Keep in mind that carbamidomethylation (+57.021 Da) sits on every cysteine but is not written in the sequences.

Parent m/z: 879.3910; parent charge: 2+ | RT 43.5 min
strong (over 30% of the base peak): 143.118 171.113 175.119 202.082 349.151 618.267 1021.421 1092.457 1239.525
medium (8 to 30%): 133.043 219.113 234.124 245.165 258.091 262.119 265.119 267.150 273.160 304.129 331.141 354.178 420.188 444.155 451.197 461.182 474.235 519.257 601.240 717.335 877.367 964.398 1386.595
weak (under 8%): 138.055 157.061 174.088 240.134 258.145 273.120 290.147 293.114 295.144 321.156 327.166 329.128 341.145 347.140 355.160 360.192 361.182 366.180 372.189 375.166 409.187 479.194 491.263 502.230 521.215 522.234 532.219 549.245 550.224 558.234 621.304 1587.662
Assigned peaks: 133.04 (C(cam) immonium) | 143.12 (a2) | 171.11 (b2) | 174.09 (internal SN-CO) | 175.12 (y1) | 202.08 (internal SN) | 219.11 (internal FA) | 234.12 (internal NF-CO) | 240.13 (b3-H2O) | 258.09 (internal PC) | 258.15 (b3) | 262.12 (internal NF) | 267.15 (internal FF-CO) | 273.12 (y2-NH3) | 290.15 (y2) | 295.14 (internal FF) | 329.13 (internal PCA) | 331.14 (internal SNF-H2O) | 347.14 (internal SCV) | 349.15 (internal SNF) | 354.18 (b4-H2O) | 355.16 (b4-NH3) | 361.18 (y3) | 366.18 (internal FFA) | 372.19 (b4) | 409.19 (internal NFF) | 444.16 (internal PCAD) | 491.26 (a5) | 502.23 (b5-NH3) | 519.26 (b5) | 521.22 (y4) | 601.24 (y5-NH3) | 618.27 (y5) | 717.34 (y6) | 877.37 (y7) | 964.40 (y8) | 1021.42 (y9) | 1092.46 (y10) | 1239.53 (y11) | 1386.60 (y12) | 1587.66 (y14)
Candidates:
- AVSNFFAGSCVPCADR (prob. 99%)
Modified residues: only the fixed ones | Chemical formula: C74H112N22O24S2 | Monoisotopic mass: 1756.7661 Da | Cleavages seen: 14 of 15 | Protein match: Serotransferrin (TF, P27425) | Neutral mass: 1756.767 Da | Residues the ladder does not order: A1-V2

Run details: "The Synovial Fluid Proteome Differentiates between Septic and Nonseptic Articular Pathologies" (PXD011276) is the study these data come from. In terms of species, the sample is from Equus caballus. Digest: trypsin. Acquisition was done on Q Exactive.